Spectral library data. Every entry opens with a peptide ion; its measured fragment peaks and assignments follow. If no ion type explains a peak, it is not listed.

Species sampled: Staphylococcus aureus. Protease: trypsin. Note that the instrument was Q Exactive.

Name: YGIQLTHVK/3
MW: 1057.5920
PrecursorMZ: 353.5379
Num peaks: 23
129.10 34 y1-H2O
130.09 38 y1-NH3
136.08 999 immonium Y
143.12 505 internal GI-CO
147.11 98 y1
171.11 121 internal GI
193.10 38 a2
209.14 71 internal HV-CO
221.09 53 b2
237.13 127 internal HV
239.11 145 internal TH
246.18 140 y2
299.17 82 internal GIQ
334.17 33 b3
338.18 141 internal THV
383.24 199 y3
451.26 81 internal LTHV
480.25 97 internal QLTH
484.29 349 y4
597.37 436 y5
707.42 344 y6-H2O
708.40 512 y6-NH3
725.43 445 y6
ID confidence: secure, 99%